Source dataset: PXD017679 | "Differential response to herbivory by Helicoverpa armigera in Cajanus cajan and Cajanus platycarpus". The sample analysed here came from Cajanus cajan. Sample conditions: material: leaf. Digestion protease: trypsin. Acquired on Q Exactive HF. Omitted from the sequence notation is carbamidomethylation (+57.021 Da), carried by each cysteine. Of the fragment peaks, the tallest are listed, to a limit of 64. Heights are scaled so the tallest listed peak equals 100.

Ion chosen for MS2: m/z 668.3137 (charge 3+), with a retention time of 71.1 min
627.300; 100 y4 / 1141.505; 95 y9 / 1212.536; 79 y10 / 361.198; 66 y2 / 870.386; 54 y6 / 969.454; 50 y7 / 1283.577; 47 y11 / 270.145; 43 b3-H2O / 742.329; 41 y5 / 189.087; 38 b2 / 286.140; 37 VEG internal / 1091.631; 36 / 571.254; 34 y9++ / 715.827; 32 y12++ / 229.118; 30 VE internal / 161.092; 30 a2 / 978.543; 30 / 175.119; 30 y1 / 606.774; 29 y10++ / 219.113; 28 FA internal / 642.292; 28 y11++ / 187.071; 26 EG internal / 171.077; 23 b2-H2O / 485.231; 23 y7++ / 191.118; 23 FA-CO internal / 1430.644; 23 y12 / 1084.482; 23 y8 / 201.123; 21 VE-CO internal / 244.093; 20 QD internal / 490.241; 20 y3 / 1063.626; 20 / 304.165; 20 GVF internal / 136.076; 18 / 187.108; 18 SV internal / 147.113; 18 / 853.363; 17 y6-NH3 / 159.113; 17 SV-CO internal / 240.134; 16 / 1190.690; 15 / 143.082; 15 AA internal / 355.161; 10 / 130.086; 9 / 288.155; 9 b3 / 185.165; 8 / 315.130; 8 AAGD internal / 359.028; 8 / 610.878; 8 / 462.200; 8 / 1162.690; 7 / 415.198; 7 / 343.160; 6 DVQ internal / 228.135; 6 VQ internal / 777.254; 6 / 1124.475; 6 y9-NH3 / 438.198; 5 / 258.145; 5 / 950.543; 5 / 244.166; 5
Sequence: TSVEGVFAAGDVQDHEWR
Assignment confidence: very strong, 99%
Modified residues: none; Explained intensity: 83%; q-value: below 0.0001; Protein match: Thioredoxin reductase (KK1_006300, A0A151U2X8); Protein positions: 346-363; Precursor neutral mass: 2001.919 Da; Residues whose order the peaks leave open: T1-S2, E4-V6